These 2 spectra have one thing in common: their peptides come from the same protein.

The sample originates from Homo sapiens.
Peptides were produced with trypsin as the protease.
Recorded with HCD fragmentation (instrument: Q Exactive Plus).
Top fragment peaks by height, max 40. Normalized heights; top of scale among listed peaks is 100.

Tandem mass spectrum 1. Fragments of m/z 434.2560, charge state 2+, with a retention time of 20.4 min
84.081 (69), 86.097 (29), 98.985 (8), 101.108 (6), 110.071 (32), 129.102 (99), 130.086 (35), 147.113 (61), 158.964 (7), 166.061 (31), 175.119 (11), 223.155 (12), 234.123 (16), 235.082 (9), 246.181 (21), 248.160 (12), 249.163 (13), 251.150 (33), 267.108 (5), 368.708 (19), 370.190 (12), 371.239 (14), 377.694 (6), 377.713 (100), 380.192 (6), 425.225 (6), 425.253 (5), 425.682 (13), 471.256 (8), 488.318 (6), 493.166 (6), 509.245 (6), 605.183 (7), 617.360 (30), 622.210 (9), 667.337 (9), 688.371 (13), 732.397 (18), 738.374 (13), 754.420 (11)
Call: IHENKVK, 0.99
Assignments: immonium K-NH3 at 84.081 | immonium L/I at 86.097 | immonium K at 101.108 | immonium H at 110.071 | y_1-H2O at 129.102 | y_1-NH3 at 130.086 | y_1 at 147.113 | a_2 at 223.155 | y_2 at 246.181 | b_2 at 251.150 | int HE at 267.108 | y_6-H2O++ at 368.708 | y_6++ at 377.713 | b_3 at 380.192 | p-H2O++ at 425.253 | int ENKV at 471.256 | y_4 at 488.318 | int HENK at 509.245 | y_5 at 617.360 | y_6 at 754.420

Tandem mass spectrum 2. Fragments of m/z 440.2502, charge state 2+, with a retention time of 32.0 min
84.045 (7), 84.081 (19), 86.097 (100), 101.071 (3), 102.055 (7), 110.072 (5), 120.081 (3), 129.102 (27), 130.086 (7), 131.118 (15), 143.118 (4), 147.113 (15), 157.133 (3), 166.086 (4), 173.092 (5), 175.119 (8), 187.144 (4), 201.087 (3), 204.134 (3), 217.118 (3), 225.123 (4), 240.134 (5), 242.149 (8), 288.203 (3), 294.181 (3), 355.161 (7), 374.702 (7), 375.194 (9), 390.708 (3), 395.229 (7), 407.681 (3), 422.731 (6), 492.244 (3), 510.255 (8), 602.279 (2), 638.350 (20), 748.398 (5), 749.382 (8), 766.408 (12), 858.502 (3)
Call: IQKDTFK, 0.99
Assignments: immonium Q-NH3 at 84.045 | immonium K-NH3 at 84.081 | immonium L/I at 86.097 | immonium Q at 101.071 | immonium F at 120.081 | y_1-H2O at 129.102 | y_1-NH3 at 130.086 | y_1 at 147.113 | b_2-NH3 at 225.123 | b_2 at 242.149 | y_2 at 294.181 | y_6-H2O++ at 374.702 | y_6-NH3++ at 375.194 | y_3 at 395.229 | y_4-H2O at 492.244 | y_4 at 510.255 | y_5 at 638.350 | y_6-H2O at 748.398 | y_6-NH3 at 749.382 | y_6 at 766.408

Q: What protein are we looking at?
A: Asporin (ASPN, Q9BXN1).

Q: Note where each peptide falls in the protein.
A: IHENKVK (178-184), IQKDTFK (186-192).

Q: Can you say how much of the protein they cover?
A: Out of 380 residues, 14; that is 4%.